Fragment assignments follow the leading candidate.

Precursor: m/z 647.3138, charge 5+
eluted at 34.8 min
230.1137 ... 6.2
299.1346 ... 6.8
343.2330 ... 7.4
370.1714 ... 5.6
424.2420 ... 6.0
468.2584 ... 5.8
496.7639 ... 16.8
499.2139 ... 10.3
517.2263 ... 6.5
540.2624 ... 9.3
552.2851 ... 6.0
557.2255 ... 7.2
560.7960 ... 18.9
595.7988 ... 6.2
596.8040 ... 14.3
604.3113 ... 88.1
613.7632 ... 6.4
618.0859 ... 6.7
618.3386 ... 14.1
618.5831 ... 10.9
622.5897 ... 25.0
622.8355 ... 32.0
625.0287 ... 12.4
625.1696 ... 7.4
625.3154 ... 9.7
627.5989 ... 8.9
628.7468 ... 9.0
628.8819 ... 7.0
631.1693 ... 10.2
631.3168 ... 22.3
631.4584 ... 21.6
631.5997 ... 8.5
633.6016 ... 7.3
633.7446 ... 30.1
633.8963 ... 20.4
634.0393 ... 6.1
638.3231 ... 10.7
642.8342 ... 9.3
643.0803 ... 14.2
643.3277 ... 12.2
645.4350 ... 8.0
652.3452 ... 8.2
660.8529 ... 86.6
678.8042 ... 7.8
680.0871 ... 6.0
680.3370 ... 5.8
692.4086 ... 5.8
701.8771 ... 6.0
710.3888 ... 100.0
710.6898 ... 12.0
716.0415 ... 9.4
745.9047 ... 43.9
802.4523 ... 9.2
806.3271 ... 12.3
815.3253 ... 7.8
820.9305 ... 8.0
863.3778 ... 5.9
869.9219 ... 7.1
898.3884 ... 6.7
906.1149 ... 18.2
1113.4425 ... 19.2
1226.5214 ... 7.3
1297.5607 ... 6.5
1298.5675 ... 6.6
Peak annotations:
y8++	468.2584
y9++	496.7639
y10++	560.7960
y11++	604.3113
y12++	660.8529
y13++	710.3888
y14++	745.9047
y15++	802.4523
y26+++	906.1149
b3+	230.1137
b6+	517.2263
b17++	815.3253
y10-NH3++	552.2851
y11-NH3++	595.7988
y12-NH3++	652.3452
y13-NH3++	701.8771
b4-H2O+	299.1346
b5-H2O+	370.1714
b6-H2O+	499.2139
b17-H2O++	806.3271
b19-H2O++	898.3884
Sequence: GATSAEPGSSNHTNM(+15.99)GNLAVLSQGNTSSSRRK, probability 0.90
Modified residues: oxidation on M15
Molecular formula: C127H214N46O51S
Calculated monoisotopic mass: 3231.5287 Da
Mass error: +1.2 ppm
Matched intensity: 50%
From protein: Zinc finger protein 281 (ZNF281, Q9Y2X9)
Protein positions: 374-405
Protein's organism: Homo sapiens

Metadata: The sample originates from Homo sapiens. The sample: strain: U2OS; treatment: hydroxyurea; time: 24 h; extract: His10-SUMO-2 conjugate purification (denaturing). The digestion used trypsin. The fragments were produced by HCD.